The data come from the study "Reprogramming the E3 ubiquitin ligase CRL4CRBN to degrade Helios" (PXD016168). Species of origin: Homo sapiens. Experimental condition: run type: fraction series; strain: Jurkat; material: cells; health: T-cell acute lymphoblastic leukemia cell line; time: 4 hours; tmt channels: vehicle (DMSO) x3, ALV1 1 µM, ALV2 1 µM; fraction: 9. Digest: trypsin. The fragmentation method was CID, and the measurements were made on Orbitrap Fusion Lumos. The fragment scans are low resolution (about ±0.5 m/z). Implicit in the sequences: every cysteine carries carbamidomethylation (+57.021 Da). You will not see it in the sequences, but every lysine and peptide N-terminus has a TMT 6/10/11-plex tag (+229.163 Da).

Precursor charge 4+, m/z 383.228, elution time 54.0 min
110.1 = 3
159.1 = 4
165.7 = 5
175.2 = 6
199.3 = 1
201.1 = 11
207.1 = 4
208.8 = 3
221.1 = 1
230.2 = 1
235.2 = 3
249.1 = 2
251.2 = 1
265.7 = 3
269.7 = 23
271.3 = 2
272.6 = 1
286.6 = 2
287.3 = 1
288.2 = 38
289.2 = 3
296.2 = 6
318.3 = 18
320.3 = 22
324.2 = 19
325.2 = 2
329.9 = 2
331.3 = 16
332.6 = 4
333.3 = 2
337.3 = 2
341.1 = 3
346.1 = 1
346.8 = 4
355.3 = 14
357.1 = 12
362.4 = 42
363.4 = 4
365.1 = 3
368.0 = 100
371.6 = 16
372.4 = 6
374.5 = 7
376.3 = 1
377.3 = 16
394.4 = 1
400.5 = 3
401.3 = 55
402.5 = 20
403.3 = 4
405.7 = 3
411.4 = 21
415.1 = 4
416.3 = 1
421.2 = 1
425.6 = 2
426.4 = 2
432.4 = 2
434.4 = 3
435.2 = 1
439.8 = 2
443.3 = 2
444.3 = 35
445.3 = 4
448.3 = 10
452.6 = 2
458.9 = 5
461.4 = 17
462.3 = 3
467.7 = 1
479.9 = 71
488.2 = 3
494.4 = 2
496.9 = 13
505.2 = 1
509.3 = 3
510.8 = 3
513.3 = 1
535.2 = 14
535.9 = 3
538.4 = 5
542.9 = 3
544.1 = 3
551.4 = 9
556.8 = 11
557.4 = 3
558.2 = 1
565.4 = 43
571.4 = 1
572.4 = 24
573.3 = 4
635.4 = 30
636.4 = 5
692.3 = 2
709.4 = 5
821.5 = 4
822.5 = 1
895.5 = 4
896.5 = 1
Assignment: TLQHWPHIIR (probable, 90%) / TLQHWPHILR (unlikely, 10%)
I/L variants: identical fragment masses.
Mods: only the fixed ones; Intensity explained: 58%; Measured neutral mass: 1528.883 Da
Fragment assignments, assuming the first: 110.1 (immonium H) | 159.1 (immonium W) | 175.2 (y(1)) | 201.1 (y(3)^2) | 269.7 (y(4)^2) | 271.3 (y(2)-17) | 288.2 (y(2)) | 318.3 (y(5)^2) | 320.3 (y(7)^3) | 331.3 (b(1)) | 355.3 (b(4)^2) | 377.3 (b(7)^3) | 401.3 (y(3)) | 402.5 (y(3) isotope) | 411.4 (y(6)^2) | 444.3 (b(2)) | 445.3 (b(2) isotope) | 448.3 (b(5)^2) | 479.9 (y(7)^2) | 496.9 (b(6)^2) | 538.4 (y(4)) | 565.4 (b(7)^2) | 572.4 (b(3)) | 573.3 (b(3) isotope) | 635.4 (y(5)) | 636.4 (y(5) isotope) | 709.4 (b(4)) | 821.5 (y(6)) | 822.5 (y(6) isotope) | 895.5 (b(5)) | 896.5 (b(5) isotope)